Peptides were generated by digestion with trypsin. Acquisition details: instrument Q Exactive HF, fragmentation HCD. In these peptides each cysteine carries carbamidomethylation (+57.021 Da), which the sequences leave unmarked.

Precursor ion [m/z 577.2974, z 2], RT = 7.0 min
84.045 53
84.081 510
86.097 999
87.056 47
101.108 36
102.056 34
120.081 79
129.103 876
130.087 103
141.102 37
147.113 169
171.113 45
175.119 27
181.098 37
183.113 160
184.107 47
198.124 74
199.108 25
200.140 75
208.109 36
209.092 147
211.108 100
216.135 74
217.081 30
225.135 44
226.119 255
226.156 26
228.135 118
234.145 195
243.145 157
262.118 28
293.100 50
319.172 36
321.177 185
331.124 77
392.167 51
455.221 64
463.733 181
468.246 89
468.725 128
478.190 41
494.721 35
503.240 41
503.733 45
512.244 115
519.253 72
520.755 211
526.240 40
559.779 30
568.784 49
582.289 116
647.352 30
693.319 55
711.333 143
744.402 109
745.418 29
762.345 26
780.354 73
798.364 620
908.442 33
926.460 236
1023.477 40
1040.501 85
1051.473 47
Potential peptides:
1) INKSENFSSK | 99%
Mods: none
Error: +2.4 ppm
Intensity explained: 77%
Bonds covered: 9 of 9
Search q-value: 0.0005
Observed mass: 1152.580 Da
Order not shown by the fragments: none
Explained peaks: 84.045 (imm E-H2O), 84.081 (imm K-NH3), 86.097 (imm L/I), 87.056 (imm N), 101.108 (imm K), 102.056 (imm E), 120.081 (imm F), 129.103 (y1-H2O), 130.087 (y1-NH3), 147.113 (y1), 200.140 (a2), 211.108 (b2-NH3), 216.135 (y2-H2O), 217.081 (int(SE)), 228.135 (b2), 234.145 (y2), 243.145 (int(NK)), 262.118 (int(NF)), 321.177 (y3), 331.124 (int(SEN)), 455.221 (y8-NH3^2+), 463.733 (y8^2+), 468.246 (y4), 512.244 (y9-NH3^2+), 520.755 (y9^2+), 568.784 (parent-NH3^2+), 582.289 (y5), 693.319 (y6-H2O), 711.333 (y6), 780.354 (y7-H2O), 798.364 (y7), 908.442 (y8-H2O), 926.460 (y8), 1023.477 (y9-NH3), 1040.501 (y9)